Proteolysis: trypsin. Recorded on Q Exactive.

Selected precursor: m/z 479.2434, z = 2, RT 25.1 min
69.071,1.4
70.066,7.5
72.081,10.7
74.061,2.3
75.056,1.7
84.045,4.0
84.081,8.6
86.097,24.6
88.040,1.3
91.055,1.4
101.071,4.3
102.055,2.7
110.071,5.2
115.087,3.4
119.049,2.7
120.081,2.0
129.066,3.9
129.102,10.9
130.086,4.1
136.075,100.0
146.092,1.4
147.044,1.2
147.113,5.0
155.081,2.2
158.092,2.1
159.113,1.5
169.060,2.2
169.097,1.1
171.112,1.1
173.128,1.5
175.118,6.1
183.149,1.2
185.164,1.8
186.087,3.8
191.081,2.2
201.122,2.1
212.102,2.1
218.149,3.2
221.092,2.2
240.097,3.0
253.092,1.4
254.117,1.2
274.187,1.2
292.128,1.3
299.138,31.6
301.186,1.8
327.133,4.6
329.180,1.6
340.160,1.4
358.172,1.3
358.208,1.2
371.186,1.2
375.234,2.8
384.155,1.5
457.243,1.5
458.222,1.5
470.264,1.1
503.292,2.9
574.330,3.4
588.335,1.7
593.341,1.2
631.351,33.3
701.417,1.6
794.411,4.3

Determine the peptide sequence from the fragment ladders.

The 2+ precursor at m/z 479.2434 corresponds to a neutral mass of 956.472 Da.

y series, read from the C-terminus, beginning at water plus a proton (19.018):
y1 175.118: +156.100 = R
y2 274.187: +99.069 = V
y3 375.234: +101.047 = T
y4 503.292: +128.058 = Q
y5 574.330: +71.038 = A
y6 631.351: +57.021 = G
y7 794.411: +163.060 = Y
How far from the last y ion to MH+? 163.07 = Y

Take a proton (1.007) as the start and read the b series from the N-terminus:
b2 327.133: +326.126 = possibly Y + Y
b3 384.155: +57.022 = G

Sequence matched: YYGAQTVR (theoretical mass 956.472 Da).

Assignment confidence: high, 99%
Peak annotations: [(72.081, "V immonium"), (74.061, "T immonium"), (84.045, "Q-NH3 immonium"), (101.071, "Q immonium"), (129.066, "internal GA"), (136.075, "Y immonium"), (158.092, "y1-NH3"), (173.128, "internal TV-CO"), (175.118, "y1"), (201.122, "internal TV"), (221.092, "internal YG"), (274.187, "y2"), (292.128, "internal YGA"), (299.138, "a2"), (327.133, "b2"), (329.180, "internal QTV"), (358.172, "internal GAQT"), (358.208, "y3-NH3"), (375.234, "y3"), (384.155, "b3"), (503.292, "y4"), (574.330, "y5"), (631.351, "y6"), (794.411, "y7")]